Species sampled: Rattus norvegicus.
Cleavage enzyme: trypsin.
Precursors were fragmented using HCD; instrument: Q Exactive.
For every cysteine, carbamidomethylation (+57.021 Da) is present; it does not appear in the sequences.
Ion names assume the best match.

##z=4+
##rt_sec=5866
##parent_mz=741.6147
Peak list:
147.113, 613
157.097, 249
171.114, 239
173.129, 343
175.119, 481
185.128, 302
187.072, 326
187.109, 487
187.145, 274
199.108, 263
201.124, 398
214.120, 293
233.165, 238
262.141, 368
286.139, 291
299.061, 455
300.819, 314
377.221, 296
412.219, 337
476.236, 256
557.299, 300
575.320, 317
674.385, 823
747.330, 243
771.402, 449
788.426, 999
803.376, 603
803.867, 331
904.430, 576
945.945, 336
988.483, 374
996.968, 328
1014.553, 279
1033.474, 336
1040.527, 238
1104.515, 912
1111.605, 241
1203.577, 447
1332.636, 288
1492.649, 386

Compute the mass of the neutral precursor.
First m/z − 1.00728, then × 4: 2962.430 Da.

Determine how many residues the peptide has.
Its length is 27 residues.

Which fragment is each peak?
[(147.11, "y1"), (171.11, "internal-VA"), (173.13, "internal-TV-CO"), (187.07, "internal-GE"), (199.11, "internal-PT"), (201.12, "internal-TV"), (214.12, "internal-VN"), (262.14, "y2"), (286.14, "internal-PST"), (377.22, "b3"), (412.22, "internal-PTVN"), (476.24, "y4"), (557.30, "b5-H2O"), (575.32, "b5"), (674.39, "b6"), (771.40, "b7-NH3"), (788.43, "b7"), (803.38, "y14++"), (904.43, "y8"), (945.95, "y17++"), (988.48, "precursor+++"), (1033.47, "y9"), (1104.52, "y10"), (1203.58, "y11"), (1332.64, "y12"), (1492.65, "y13")]

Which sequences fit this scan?
* KTFPTVNPSTGEVICQ(deam)VAEGNKEDVDK: 0.98

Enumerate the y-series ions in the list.
y1, y2, y4, y8, y9, y10, y11, y12, y13, y14 and y17.

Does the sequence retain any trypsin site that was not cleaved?
2, after K1 and K22.

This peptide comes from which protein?
Aldehyde dehydrogenase, mitochondrial (Aldh2, P11884), residues 54 to 80.

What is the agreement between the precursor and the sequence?
Referenced to the computed m/z of 741.6130, the error is +2.3 ppm.